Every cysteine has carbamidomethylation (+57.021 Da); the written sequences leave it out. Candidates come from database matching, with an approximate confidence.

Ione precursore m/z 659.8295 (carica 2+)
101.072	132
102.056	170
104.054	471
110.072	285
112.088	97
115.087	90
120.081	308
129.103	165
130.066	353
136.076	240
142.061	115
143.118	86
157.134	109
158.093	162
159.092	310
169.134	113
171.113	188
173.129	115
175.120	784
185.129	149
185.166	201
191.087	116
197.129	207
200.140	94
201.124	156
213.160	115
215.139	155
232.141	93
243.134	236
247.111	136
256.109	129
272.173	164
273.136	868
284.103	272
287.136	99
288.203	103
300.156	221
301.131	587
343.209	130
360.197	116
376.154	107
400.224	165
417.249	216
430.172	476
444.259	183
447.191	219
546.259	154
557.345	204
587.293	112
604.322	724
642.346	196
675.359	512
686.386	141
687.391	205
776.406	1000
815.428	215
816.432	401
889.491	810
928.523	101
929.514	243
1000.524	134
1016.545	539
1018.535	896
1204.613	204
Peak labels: 175.120: y1; 232.141: y2; 360.197: y3; 604.322: y5; 675.359: y6; 776.406: y7; 889.491: y8; 1018.535: y9; 1204.613: y10; 301.131: b2; 430.172: b3; 158.093: y1-NH3; 587.293: y5-NH3; 1000.524: y9-H2O; 284.103: b2-NH3; 273.136: a2; 197.129: internal-LT-H2O; 215.139: internal-LT; 243.134: internal-EL; 101.072: imm Q; 102.056: imm E; 112.088: imm R-NH3; 120.081: imm F; 159.092: imm W
Hits:
* NWELTAPFQGR (secure, 99%)
PTMs: none
Intensity explained: 56%
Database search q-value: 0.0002
Protein's organism: Streptomyces rimosus
Measured neutral mass: 1317.644 Da
Order not fixed by the main ion series: P7-F8

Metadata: The sample was prepared from Streptomyces rimosus subsp. rimosus. The sample: material: cells. Protein digestion was performed with trypsin. MS/MS acquired on Q Exactive HF. Fragment m/z values are singly charged equivalents where a charge could be assigned, and as recorded otherwise.